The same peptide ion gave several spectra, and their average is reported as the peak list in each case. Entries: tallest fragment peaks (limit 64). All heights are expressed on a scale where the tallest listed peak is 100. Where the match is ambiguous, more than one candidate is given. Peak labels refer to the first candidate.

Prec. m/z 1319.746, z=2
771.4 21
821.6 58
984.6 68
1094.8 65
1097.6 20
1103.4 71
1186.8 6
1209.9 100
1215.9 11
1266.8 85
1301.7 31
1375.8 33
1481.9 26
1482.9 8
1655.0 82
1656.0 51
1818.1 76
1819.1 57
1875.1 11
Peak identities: y5 821.6, y6 984.6, y7 1097.6, y14(2+) 1103.4, b8(2+) 771.4, b9 1655.0, b10 1818.1, b11 1875.1, b14(2+) 1094.8, b9 13C 1656.0, b10 13C 1819.1
Proposed peptide: [+304.2054]-EK[+304.2054]YETNPALYGELAK[+304.2054] - 90%
Modifications: an iTRAQ 8-plex tag on the N-terminus, an iTRAQ 8-plex tag on K2 and an iTRAQ 8-plex tag on K15 | Backbone bonds with an ion: 6 of 14 | Order taken from the database: K2-A8, E12-A14

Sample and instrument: Species of origin: Arabidopsis thaliana. Fragmentation mode: CID. Fragment tolerance: 0.5 m/z.